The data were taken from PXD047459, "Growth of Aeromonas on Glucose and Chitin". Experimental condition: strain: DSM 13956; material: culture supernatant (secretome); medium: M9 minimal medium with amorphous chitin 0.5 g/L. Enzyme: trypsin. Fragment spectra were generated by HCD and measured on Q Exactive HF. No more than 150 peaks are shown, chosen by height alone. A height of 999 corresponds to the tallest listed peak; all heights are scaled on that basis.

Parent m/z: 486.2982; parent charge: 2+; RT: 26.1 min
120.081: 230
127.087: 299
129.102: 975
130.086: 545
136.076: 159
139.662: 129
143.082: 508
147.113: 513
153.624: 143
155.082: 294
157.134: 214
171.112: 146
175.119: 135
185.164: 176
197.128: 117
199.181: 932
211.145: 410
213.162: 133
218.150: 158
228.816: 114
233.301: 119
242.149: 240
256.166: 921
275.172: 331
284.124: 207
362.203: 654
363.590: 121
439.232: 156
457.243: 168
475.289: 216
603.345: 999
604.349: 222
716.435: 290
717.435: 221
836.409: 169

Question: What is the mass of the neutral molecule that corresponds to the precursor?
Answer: A neutral mass of 970.582 Da follows from (m/z − 1.00728) × 2.

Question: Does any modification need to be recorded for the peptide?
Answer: None.

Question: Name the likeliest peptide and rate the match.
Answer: AAILGAISGAK
Probability: 0.99
Lower-ranked matches: nothing close

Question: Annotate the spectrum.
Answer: 129.102 [y_1-18]; 130.086 [y_1-17]; 143.082 [b_2]; 147.113 [y_1]; 171.112 [int. LG]; 218.150 [y_2]; 242.149 [int. LGA]; 256.166 [b_3]; 275.172 [y_3]; 362.203 [y_4]; 475.289 [y_5]; 603.345 [y_7]; 604.349 [y_7 M+1]; 716.435 [y_8]; 717.435 [y_8 M+1]

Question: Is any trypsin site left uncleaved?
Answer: No site was missed.

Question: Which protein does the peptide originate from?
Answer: Fructose-bisphosphate aldolase (fbaA, A0A081LND4, Aeromonas caviae), residues 82 to 92; number of other genes with the same peptide: 3.

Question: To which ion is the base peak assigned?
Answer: Ion: y_7. m/z: 603.345. Corresponds to the last 7 residues (GAISGAK), charge 1+.

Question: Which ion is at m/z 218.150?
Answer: The signal at m/z 218.150 is annotated y_2: the last 2 residues (AK), charge 1+.